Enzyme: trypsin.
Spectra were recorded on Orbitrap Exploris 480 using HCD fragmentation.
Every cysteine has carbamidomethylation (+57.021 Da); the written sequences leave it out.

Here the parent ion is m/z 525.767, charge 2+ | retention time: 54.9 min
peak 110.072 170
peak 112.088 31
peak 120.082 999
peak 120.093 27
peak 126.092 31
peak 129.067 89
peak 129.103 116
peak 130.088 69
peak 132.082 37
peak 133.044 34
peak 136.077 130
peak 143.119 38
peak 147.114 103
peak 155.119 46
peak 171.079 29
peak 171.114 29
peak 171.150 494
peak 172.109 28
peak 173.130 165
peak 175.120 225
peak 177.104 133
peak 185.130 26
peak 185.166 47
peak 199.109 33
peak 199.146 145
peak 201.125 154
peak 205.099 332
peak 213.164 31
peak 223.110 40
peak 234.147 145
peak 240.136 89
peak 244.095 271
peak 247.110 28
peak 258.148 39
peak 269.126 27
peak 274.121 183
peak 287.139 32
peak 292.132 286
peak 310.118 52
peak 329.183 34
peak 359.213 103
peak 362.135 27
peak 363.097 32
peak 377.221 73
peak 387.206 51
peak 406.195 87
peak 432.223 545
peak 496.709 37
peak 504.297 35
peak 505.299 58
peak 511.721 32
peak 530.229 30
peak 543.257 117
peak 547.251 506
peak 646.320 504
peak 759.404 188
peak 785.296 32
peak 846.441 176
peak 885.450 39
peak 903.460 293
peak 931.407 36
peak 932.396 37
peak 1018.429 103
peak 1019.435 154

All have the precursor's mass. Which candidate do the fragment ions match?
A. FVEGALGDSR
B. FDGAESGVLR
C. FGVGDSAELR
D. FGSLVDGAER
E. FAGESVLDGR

D fits best. Matching b and y ions: 2 for A, 2 for B, 4 for C, 9 for D and 2 for E.

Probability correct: 0.99
Peak identities:
- immonium F, 120.082
- y4+, 432.223
- y5+, 547.251
- y6+, 646.320
- b2+, 205.099
- y9+, 903.460
- b3+, 292.132
- DGA internal, 244.095
- y1+, 175.120
- y7+, 759.404
- b3-H2O+, 274.121
- y8+, 846.441
- SL-CO internal, 173.130
- SL internal, 201.125
- a2+, 177.104
- GSL-H2O internal, 240.136
- GA internal, 129.067
- b4-H2O+, 387.206
- GSL internal, 258.148
- y9-H2O+, 885.450
- y2-NH3+, 287.139
- immonium R-NH3, 112.088
- y5-NH3+, 530.229